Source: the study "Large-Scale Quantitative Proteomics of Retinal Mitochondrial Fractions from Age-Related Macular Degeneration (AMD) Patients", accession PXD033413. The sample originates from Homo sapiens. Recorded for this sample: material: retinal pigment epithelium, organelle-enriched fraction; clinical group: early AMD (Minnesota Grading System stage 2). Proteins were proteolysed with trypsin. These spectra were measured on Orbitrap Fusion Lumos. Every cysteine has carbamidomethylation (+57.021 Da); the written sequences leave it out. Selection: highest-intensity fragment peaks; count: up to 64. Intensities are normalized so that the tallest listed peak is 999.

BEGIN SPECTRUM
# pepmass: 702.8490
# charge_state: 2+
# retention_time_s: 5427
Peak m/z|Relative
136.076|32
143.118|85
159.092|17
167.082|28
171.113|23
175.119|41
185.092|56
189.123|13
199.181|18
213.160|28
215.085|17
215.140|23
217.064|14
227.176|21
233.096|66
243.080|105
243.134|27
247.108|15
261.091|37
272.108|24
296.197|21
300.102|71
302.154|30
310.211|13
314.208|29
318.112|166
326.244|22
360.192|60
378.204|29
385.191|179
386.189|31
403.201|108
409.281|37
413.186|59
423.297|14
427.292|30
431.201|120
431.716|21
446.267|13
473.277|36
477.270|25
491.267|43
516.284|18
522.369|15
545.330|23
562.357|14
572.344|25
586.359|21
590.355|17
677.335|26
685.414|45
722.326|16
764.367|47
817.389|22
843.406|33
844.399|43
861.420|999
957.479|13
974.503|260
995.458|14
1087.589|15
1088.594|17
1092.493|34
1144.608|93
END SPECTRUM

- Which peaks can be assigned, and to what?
  175.119 [y1], 677.335 [y6], 764.367 [y7], 861.420 [y8], 974.503 [y9], 1087.589 [y10], 1144.608 [y11], 261.091 [b2], 318.112 [b3], 431.201 [b4], 360.192 [y3-NH3], 843.406 [y8-H2O], 844.399 [y8-NH3], 957.479 [y9-NH3], 243.080 [b2-H2O], 300.102 [b3-H2O], 413.186 [b4-H2O], 233.096 [a2], 403.201 [a4], 143.118 [int GI-CO], 167.082 [int PS-H2O], 171.113 [int GI], 185.092 [int PS], 199.181 [int II-CO], 227.176 [int II], 302.154 [int MGI], 159.092 [imm W], 1088.594 [y10 isotope]

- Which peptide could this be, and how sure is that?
  - EMGIIPSWGGTTR, 99%